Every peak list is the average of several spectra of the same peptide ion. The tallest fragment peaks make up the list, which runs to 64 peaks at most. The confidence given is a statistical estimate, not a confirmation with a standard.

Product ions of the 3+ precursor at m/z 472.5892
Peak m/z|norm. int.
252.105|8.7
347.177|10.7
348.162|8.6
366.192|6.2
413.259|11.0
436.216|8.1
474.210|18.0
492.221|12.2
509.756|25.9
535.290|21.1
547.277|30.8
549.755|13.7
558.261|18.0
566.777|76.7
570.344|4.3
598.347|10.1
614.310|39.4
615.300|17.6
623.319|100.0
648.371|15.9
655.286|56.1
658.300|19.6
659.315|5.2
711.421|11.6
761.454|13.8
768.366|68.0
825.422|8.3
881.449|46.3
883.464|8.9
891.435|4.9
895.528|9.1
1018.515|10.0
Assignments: y4 at 492.221, y5 at 655.286, y6 at 768.366, y7 at 881.449, y8^2 at 509.756, y9^2 at 566.777, y10^2 at 623.319, b5 at 535.290, b6 at 648.371, b7 at 761.454, y4-H2O at 474.210, y9-NH3^2 at 558.261, y10-H2O^2 at 614.310, int(NH) at 252.105
Peptide matches:
- GLINHILYESEK	secure, 99%
Modifications: none | Formula: C64H102N16O20 | Calculated monoisotopic mass: 1414.7456 Da | Bond coverage: 7 of 11

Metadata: organism=Zea mays. Fragmentation was carried out by CID.